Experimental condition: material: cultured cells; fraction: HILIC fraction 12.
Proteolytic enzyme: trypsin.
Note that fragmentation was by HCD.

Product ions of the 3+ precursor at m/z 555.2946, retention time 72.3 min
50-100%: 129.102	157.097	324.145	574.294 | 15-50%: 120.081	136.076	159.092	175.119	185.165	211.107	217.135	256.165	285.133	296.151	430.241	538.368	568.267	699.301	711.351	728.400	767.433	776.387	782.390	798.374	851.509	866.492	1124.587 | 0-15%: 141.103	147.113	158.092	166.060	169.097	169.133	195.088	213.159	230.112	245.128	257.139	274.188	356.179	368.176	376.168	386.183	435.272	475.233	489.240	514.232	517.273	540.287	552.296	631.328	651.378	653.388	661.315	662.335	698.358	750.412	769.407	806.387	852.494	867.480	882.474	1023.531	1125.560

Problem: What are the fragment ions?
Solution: 175.119 = y1; 430.241 = y4; 517.273 = y5; 574.294 = y6; 711.351 = y7; 356.179 = y7++; 782.390 = y8; 1023.531 = y10; 1124.587 = y11; 631.328 = y12++; 157.097 = b1; 256.165 = b2; 540.287 = b4; 769.407 = b6; 882.474 = b7; 158.092 = y1-NH3; 129.102 = a1; 195.088 = HG internal; 230.112 = TQ internal; 257.139 = FH-CO internal; 285.133 = FH internal; 386.183 = FHT internal; 120.081 = immonium F

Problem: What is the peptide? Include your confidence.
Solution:
- [Carbamyl]-LVFHTQLAHGSPTGR (near certain, 99%)

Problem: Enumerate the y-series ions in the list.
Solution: y1, y4, y5, y6, y7, y8, y10, y11 and y12.

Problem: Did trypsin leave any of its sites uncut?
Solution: Count: 0.

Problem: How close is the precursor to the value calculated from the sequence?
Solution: The error is +1.8 ppm relative to the theoretical m/z of 555.2936.